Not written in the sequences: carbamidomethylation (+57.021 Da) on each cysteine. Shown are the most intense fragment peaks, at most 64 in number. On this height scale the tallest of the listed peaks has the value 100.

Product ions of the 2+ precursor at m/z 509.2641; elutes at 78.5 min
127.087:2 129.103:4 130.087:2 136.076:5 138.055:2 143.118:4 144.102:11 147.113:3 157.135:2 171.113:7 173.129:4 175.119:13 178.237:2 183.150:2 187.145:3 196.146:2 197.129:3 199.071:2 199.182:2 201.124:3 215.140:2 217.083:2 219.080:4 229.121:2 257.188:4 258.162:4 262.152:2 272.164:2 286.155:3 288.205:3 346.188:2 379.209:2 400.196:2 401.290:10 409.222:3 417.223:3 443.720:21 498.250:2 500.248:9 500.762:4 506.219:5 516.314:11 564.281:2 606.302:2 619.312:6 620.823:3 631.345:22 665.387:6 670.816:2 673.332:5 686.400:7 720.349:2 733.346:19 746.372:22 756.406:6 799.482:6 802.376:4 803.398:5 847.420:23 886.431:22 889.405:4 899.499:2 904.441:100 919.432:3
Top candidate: IGTDDDLIR
Match confidence: confident, 99%
Other contenders: none found
PTMs: none
Formula: C42H72N12O17
Calculated monoisotopic mass: 1016.5138 Da
Matched intensity: 59%
Cleavages seen: 8 of 8
Precursor neutral mass: 1016.514 Da
What each peak is: 175.119: y1 | 288.205: y2 | 401.290: y3 | 516.314: y4 | 631.345: y5 | 746.372: y6 | 847.420: y7 | 904.441: y8 | 171.113: b2 | 272.164: b3 | 886.431: y8-H2O | 443.720: y8-H2O^2 | 143.118: a2 | 199.071: internal TD-H2O | 201.124: internal DL-CO | 217.083: internal TD | 229.121: internal DL

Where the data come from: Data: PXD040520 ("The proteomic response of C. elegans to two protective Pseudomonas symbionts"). The sample under study is from Caenorhabditis elegans. Peptides were generated by digestion with trypsin. Data were collected with HCD fragmentation on Orbitrap Fusion Lumos.